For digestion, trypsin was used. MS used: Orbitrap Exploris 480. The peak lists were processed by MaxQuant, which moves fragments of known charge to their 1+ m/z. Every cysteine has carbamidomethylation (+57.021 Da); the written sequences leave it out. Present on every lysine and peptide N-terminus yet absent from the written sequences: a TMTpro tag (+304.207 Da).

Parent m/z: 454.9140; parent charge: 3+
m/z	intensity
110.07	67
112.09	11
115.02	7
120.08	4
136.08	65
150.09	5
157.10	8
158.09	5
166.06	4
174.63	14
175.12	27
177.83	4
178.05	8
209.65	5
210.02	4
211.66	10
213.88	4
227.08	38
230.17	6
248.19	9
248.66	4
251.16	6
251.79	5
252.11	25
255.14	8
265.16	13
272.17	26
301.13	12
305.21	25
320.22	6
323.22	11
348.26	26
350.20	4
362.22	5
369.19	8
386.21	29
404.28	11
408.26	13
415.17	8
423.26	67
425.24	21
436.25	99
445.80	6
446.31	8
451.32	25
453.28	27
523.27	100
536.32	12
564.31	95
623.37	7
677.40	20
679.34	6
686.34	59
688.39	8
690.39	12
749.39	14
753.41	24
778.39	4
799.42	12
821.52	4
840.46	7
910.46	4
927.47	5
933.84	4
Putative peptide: MQIYHNPR
Match confidence: 99%
Also possible: none
Mods: only the fixed ones | Theoretical neutral mass: 1361.7199 Da | Precursor error: +0.2 ppm | Intensity explained: 61% | Backbone bonds with an ion: 7 of 7 | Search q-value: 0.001 | Observed mass: 1361.720 Da | Stretches of unproven order: none
Peak labels:
y1+: 175.12
y2+: 272.17
y3+: 386.21
y4+: 523.27
y5+: 686.34
y6+: 799.42
y7+: 927.47
b1+: 436.25
b2+: 564.31
b3+: 677.40
b4+: 840.46
y1-NH3+: 158.09
y2-NH3+: 255.14
y3-NH3+: 369.19
a1+: 408.26
a2+: 536.32
internal HN: 252.11
internal YH: 301.13
internal YHN: 415.17
H immonium: 110.07
R-NH3 immonium: 112.09
Y immonium: 136.08
whole tag: 305.21